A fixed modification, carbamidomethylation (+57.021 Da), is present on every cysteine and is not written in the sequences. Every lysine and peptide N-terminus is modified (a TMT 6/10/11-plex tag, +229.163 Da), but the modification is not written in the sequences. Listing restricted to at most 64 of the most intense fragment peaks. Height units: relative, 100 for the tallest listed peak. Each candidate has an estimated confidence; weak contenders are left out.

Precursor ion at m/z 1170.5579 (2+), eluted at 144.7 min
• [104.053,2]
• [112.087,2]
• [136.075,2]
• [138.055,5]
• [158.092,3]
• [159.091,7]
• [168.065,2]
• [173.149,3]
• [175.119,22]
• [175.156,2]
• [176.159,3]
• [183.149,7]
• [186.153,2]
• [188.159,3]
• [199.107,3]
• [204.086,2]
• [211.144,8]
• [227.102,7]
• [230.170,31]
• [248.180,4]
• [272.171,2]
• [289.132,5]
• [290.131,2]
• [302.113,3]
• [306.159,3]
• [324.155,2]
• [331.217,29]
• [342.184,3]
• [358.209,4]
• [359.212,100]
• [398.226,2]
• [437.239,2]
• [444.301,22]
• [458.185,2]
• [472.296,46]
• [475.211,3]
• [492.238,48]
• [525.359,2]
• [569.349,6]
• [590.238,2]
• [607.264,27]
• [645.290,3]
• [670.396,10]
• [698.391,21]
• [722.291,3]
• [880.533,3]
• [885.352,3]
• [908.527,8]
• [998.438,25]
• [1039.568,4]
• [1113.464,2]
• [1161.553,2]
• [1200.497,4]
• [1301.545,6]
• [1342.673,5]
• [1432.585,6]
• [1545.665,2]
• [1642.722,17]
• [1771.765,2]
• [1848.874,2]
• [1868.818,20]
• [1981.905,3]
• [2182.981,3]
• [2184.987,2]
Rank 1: ELPEPLMTSDLYDDWMR, 99%
Molecular formula: C101[13C]4H159N22[15N]O33S2
Calculated monoisotopic mass: 2339.1017 Da
Mass error: -0.2 ppm
Matched intensity: 93%
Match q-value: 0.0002
Neutral mass: 2339.101 Da
Order not fixed by the main ion series: none
Fragment annotation:
m/z 175.12: y1 +R
m/z 306.16: y2 +M
m/z 492.24: y3 +W
m/z 607.26: y4 +D
m/z 722.29: y5 +D
m/z 885.35: y6 +Y
m/z 998.44: y7 +L
m/z 1113.46: y8 +D
m/z 1200.50: y9 +S
m/z 1301.55: y10 +T
m/z 1432.59: y11 +M
m/z 1545.67: y12 +L
m/z 1642.72: y13 +P
m/z 1771.77: y14 +E
m/z 1868.82: y15 +P
m/z 1981.91: y16 +L
m/z 359.21: b1 +E
m/z 472.30: b2 +L
m/z 569.35: b3 +P
m/z 698.39: b4 +E
m/z 908.53: b6 +PL
m/z 1039.57: b7 +M
m/z 1342.67: b10 +TSD
m/z 1848.87: b14
m/z 158.09: y1-NH3
m/z 289.13: y2-NH3
m/z 475.21: y3-NH3
m/z 590.24: y4-NH3
m/z 331.22: a1
m/z 444.30: a2
m/z 670.40: a4
m/z 880.53: a6
m/z 1161.55: prec-H2O++
m/z 183.15: int LP-CO
m/z 199.11: int PE-CO
m/z 211.14: int LP
m/z 227.10: int PE
m/z 302.11: int DW
m/z 324.16: int PEP
m/z 342.18: int PLM
m/z 437.24: int LPEP
m/z 645.29: int PLMTSD
m/z 104.05: Imm-M
m/z 112.09: Imm-R-NH3
m/z 136.08: Imm-Y
m/z 159.09: Imm-W
m/z 230.17: tag ion

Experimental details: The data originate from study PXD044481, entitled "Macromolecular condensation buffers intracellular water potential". The sample under study is from Mus musculus. Sample details: material: primary lung fibroblasts; tmt channels: control, hypoosmotic, hyperosmotic, low temperature, high temperature (duplicates) mixed in one run. Enzymatic digestion was performed using trypsin. The mass spectrometer used was Q Exactive, with HCD as the fragmentation method.